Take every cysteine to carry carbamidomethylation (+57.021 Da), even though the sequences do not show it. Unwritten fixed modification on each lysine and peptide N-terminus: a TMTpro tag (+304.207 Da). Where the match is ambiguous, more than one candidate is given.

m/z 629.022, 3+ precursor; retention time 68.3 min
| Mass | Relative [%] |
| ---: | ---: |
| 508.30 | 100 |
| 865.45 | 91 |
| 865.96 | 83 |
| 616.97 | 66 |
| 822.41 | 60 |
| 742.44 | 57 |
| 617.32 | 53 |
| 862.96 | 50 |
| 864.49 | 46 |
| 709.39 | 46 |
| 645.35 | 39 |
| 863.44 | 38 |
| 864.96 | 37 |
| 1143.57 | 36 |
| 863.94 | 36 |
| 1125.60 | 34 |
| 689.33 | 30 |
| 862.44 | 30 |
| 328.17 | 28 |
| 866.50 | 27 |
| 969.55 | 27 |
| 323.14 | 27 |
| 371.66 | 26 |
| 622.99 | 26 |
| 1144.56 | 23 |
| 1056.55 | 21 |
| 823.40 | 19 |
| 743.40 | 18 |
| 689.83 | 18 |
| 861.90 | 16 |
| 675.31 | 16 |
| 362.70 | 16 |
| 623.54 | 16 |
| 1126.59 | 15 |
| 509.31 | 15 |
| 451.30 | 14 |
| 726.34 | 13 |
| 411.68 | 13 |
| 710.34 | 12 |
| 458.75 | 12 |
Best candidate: EFQLFSSPHGK [secure]
PTMs: only the fixed ones
Elemental formula: C75[13C]14H135N17[15N]4O23
Calculated monoisotopic mass: 1884.0391 Da
Bond coverage: 9 of 10
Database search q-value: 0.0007
Precursor neutral mass: 1884.044 Da
Order taken from the database: F2-Q3
Fragment matches: y3^2+ 323.14, y4^2+ 371.66, b4^2+ 411.68, y1 451.30, y6^2+ 458.75, y2 508.30, y2 13C 509.31, precursor-H2O^3+ 622.99, y3 645.35, b9^2+ 689.33, b3 709.39, b3 13C 710.34, y10^2+ 726.34, y4 742.44, y4 13C 743.40, b4 822.41, b4 13C 823.40, b5 969.55, b6 1056.55, b7-H2O 1125.60, b7-H2O 13C 1126.59, b7 1143.57, b7 13C 1144.56

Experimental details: Species of origin: Macaca mulatta. The sample: run type: fraction series; material: seminal fluid; mixed conditions: pre-THC, moderate THC, heavy THC and post-discontinuation samples plus pooled reference. Protease used: trypsin. Source instrument: Orbitrap Fusion. Low-resolution MS/MS; allow 0.5 m/z on fragment masses.